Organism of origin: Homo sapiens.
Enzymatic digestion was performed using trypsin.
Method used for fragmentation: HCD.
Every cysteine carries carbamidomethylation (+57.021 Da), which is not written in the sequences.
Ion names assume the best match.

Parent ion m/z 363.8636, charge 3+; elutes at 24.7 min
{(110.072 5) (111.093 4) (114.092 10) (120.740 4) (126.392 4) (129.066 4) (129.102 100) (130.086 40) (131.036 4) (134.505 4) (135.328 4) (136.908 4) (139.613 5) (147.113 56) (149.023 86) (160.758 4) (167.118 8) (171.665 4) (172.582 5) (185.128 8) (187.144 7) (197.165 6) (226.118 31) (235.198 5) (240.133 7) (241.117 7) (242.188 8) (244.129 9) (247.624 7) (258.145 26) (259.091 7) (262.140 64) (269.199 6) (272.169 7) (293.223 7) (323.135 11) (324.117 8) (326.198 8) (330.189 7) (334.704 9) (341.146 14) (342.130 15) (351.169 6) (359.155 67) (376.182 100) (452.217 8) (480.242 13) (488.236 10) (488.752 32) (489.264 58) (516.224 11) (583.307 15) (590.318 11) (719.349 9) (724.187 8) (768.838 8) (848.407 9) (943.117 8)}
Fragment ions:
  147.113 y1
  262.140 y2
  376.182 y3
  489.264 y4
  590.318 y5
  719.349 y6
  848.407 y7
  488.752 y8++
  242.188 b2
  129.102 y1-H2O
  130.086 y1-NH3
  244.129 y2-H2O
  359.155 y3-NH3
  480.242 y8-NH3++
  583.307 b5-H2O
  240.133 int. KE-H2O
  258.145 int. KE
  259.091 int. EE
  488.236 int. KEET
Suggested sequence: IKEETLNDK
Confidence: secure
Mods: none
Precursor mass error: -2.2 ppm
Backbone bonds with an ion: 8 of 8
Source protein: Polyprenol dehydrogenase (DHRSX, Q8N5I4)
Position in protein: 87-95
Species: Homo sapiens
Observed mass: 1088.569 Da
Residues whose order the peaks leave open: none